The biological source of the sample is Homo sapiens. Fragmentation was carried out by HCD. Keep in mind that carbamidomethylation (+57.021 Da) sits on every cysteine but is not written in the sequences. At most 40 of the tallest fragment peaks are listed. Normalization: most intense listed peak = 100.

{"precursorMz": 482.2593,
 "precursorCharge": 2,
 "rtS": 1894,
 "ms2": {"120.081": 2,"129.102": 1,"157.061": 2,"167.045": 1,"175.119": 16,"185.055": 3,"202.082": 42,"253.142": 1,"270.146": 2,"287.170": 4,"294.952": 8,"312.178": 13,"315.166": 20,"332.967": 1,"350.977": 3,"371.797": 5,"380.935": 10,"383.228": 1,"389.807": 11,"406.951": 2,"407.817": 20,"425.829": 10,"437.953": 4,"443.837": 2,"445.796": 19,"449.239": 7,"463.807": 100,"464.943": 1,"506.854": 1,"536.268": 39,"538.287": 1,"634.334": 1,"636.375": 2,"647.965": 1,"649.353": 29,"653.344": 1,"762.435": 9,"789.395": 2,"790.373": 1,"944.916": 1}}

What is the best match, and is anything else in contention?
SNLLSHHR, 99%

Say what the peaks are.
y1 at 175.119; b2-NH3 at 185.055; b2 at 202.082; a3 at 287.170; y2 at 312.178; b3 at 315.166; y3 at 449.239; y4 at 536.268; b6-H2O at 634.334; y5 at 649.353; y6 at 762.435; b7 at 789.395

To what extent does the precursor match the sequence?
With a calculated m/z of 482.2596, the error comes to -0.6 ppm.

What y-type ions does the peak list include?
y1, y2, y3, y4, y5 and y6.